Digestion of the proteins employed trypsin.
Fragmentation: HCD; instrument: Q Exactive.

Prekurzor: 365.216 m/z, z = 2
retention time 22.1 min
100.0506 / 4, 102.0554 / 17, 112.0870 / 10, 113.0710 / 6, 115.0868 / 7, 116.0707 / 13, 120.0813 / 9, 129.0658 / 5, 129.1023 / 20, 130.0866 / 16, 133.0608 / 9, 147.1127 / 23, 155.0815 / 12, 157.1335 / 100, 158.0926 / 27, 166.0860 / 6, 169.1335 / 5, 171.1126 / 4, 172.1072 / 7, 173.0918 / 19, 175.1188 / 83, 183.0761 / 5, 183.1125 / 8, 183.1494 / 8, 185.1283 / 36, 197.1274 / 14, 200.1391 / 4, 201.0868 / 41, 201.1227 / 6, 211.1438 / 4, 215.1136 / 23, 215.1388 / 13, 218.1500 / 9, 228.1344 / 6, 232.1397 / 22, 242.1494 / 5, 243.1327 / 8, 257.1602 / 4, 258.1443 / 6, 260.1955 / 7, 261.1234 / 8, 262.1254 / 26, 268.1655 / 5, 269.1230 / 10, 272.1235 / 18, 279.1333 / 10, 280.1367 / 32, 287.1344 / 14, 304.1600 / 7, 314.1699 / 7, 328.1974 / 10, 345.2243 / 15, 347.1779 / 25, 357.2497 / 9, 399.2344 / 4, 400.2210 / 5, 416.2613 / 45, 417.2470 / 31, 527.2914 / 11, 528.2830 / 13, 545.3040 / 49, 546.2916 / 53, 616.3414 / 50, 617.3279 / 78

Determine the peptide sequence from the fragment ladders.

Taking the precursor at m/z 365.216 with its charge of 2+, we get a neutral mass of 728.417 Da.

With water plus a proton (19.018) as the starting point, the y ladder from the C-terminus reads:
y1 175.1188: +156.1010 = R
y2 232.1397: +57.0209 = G
y3 345.2243: +113.0846 = L/I
y4 416.2613: +71.0370 = A
y5 545.3040: +129.0427 = E
y6 616.3414: +71.0374 = A
Gap between the last y ion and the whole peptide (MH+): 113.08 = L/I

b series read N-terminus first; origin at a proton (1.007):
b2 185.1283: +184.1210 = a gap, perhaps A + L/I
b3 314.1699: +129.0416 = E

The peptide that matches is LAEAIGR, with a calculated mass of 728.418 Da. Note that the steps do not separate L from I.

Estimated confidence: confident, 99%
Fragment annotation: 102.0554 -> immonium E, 112.0870 -> immonium R-NH3, 157.1335 -> a2, 158.0926 -> y1-NH3, 171.1126 -> internal IG, 173.0918 -> internal AE-CO, 175.1188 -> y1, 183.0761 -> internal AE-H2O, 185.1283 -> b2, 201.0868 -> internal AE, 215.1136 -> y2-NH3, 232.1397 -> y2, 242.1494 -> internal AIG, 272.1235 -> internal AEA, 314.1699 -> b3, 328.1974 -> y3-NH3, 345.2243 -> y3, 399.2344 -> y4-NH3, 416.2613 -> y4, 527.2914 -> y5-H2O, 528.2830 -> y5-NH3, 545.3040 -> y5, 616.3414 -> y6